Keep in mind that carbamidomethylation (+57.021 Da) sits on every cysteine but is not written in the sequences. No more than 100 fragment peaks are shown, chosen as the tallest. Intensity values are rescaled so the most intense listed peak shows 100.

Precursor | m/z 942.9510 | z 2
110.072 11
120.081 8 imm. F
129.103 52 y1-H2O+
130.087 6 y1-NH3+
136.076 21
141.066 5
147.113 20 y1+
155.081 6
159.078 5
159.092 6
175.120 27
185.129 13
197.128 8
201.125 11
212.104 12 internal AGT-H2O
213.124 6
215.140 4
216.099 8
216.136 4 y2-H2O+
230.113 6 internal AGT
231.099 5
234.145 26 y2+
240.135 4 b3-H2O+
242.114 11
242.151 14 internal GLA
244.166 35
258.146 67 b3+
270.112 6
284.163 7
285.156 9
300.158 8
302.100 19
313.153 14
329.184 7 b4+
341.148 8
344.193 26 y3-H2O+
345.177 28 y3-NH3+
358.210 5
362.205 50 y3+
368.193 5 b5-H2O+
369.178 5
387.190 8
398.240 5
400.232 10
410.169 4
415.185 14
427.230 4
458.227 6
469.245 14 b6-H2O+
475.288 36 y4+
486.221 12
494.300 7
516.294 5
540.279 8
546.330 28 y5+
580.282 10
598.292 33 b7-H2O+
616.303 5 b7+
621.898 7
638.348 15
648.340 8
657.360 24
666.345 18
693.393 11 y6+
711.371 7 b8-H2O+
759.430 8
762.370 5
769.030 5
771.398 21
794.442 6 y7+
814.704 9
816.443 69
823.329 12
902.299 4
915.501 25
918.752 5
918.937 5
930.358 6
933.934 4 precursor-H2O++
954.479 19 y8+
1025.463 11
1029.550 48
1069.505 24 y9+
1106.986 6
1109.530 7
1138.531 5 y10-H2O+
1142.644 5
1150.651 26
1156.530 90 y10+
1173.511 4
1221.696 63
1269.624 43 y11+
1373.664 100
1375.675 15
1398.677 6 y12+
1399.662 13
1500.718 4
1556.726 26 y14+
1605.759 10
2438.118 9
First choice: SGLAGTELSDCTFAIQSK (prob. 0.99)
Modified residues: only the fixed ones; Chemical formula: C79H129N21O30S; Precursor mass error: -3.2 ppm; Matched intensity: 43%; Bond coverage: 14 of 17; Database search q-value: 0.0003; From protein: Inhibitor of cysteine peptidase (Tb08.11J15.50, Q57YP6); Taxon: Trypanosoma brucei; Measured neutral mass: 1883.887 Da

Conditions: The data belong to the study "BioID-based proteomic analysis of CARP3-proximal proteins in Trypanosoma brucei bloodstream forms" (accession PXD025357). Derived from Trypanosoma brucei. Digestion was done with trypsin. What were the spectra measured on? Q Exactive. Where isotope peaks gave a fragment's charge, it was converted to its singly charged m/z.